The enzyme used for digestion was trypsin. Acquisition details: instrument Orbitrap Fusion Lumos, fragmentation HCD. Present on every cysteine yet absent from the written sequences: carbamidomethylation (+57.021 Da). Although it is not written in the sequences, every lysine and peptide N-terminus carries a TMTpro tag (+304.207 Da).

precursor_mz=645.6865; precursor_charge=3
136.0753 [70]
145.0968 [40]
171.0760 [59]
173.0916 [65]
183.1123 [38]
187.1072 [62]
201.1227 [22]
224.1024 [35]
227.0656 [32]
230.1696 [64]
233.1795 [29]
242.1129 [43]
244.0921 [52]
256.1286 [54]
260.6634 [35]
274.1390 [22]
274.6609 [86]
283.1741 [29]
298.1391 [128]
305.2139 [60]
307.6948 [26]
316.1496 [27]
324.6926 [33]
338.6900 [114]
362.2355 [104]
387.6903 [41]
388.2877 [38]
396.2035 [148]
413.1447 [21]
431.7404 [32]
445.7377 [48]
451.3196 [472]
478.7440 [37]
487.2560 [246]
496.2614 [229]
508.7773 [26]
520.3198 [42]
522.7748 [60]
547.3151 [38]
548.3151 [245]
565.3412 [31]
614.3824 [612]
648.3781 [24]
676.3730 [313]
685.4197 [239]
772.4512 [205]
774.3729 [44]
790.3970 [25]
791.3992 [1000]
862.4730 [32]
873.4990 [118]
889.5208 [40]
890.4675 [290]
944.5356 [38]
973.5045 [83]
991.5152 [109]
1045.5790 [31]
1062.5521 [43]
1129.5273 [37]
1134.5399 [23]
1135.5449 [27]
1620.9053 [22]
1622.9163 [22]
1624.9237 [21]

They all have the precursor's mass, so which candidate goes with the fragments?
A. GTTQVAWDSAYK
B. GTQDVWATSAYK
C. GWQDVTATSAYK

C = GWQDVTATSAYK.

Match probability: 0.99
Assignments:
136.0753 → imm. Y
145.0968 → internal TA-CO
173.0916 → internal TA
183.1123 → internal VT-H2O
201.1227 → internal VT
244.0921 → internal QD
256.1286 → internal TAT-H2O
274.1390 → internal TAT
298.1391 → internal DVT-H2O
305.2139 → tag ion
307.6948 → y2(2+)
316.1496 → internal DVT
362.2355 → b1
451.3196 → y1
520.3198 → a2
548.3151 → b2
614.3824 → y2
648.3781 → a3
676.3730 → b3
685.4197 → y3
772.4512 → y4
774.3729 → b4-NH3
791.3992 → b4
862.4730 → a5
873.4990 → y5
890.4675 → b5
944.5356 → y6
973.5045 → b6-H2O
991.5152 → b6
1045.5790 → y7
1062.5521 → b7